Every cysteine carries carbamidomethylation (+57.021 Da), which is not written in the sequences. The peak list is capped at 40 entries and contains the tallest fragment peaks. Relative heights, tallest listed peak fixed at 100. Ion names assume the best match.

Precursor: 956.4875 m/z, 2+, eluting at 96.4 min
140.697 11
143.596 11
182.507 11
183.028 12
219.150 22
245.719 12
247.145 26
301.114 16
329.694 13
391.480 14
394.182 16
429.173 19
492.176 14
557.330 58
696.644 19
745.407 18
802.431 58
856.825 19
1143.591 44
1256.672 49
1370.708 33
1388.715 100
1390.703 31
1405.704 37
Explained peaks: 557.330 is y5, 745.407 is y7 +ST, 802.431 is y8 +G, 1143.591 is y11 +NNI, 1256.672 is y12 +L, 1370.708 is y13 +N, 301.114 is b3 +DGQ, 429.173 is b4 +Q
Putative peptide: DGQQLNLNNIGSTPLAEK
Match probability: 0.90
Molecular formula: C80H134N24O30
Calculated monoisotopic mass: 1910.9698 Da
Error: -4.9 ppm
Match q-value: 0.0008
Observed mass: 1910.960 Da

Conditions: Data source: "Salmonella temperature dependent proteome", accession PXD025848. Sample: Salmonella enterica subsp. enterica serovar Typhimurium str. 14028S. Conditions of this sample: strain: 14028s (NCTC 12023); genotype: wild type; material: whole cell lysate; treatment: growth temperature 20 °C; medium: LB medium. Proteins were digested with trypsin. The experiment used Q Exactive as its mass spectrometer.